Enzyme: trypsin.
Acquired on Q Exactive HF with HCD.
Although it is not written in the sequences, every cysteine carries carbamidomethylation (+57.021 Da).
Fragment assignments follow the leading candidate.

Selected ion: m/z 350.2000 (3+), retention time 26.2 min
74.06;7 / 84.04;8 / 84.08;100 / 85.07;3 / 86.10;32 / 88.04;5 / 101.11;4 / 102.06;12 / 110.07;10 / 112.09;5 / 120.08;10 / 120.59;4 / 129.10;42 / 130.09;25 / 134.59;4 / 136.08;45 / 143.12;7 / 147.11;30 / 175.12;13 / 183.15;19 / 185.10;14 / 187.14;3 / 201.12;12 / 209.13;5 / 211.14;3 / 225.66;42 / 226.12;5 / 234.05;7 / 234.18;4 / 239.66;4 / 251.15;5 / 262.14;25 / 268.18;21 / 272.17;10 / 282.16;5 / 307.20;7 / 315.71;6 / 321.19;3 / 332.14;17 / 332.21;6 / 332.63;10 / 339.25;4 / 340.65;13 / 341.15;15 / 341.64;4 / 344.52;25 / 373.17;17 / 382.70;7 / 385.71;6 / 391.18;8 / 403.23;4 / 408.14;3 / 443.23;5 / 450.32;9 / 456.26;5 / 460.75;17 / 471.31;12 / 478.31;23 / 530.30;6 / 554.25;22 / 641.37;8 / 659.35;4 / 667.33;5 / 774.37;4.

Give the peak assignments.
{"74.06": "y1^2+", "84.04": "Imm-E-H2O", "84.08": "Imm-K-NH3", "86.10": "Imm-L/I", "88.04": "Imm-D", "101.11": "a1", "102.06": "Imm-E", "112.09": "Imm-R-NH3", "129.10": "y1-H2O", "130.09": "y1-NH3", "134.59": "b2-NH3^2+", "136.08": "Imm-Y", "147.11": "y1", "183.15": "internal PI-CO", "211.14": "internal PI", "239.66": "b4-NH3^2+", "262.14": "y2", "268.18": "b2-NH3", "321.19": "b5-NH3^2+", "344.52": "precursor-NH3^3+", "373.17": "y3-H2O", "382.70": "y6^2+", "385.71": "b6-NH3^2+", "391.18": "y3", "408.14": "internal YED", "443.23": "b7-NH3^2+", "460.75": "y7^2+", "478.31": "b4-NH3", "554.25": "y4", "641.37": "b5-NH3", "667.33": "y5"}

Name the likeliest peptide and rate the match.
1. KRPIYEDK	99%

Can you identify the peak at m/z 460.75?
The signal at m/z 460.75 corresponds to y7^2+, namely the last 7 residues (RPIYEDK), charge 2+.

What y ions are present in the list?
y1, y2, y3, y4, y5, y6 and y7.

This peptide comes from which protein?
Eukaryotic translation initiation factor 5B (EIF5B, O60841), residues 442 to 449.

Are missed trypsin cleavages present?
Yes, 1: after K1.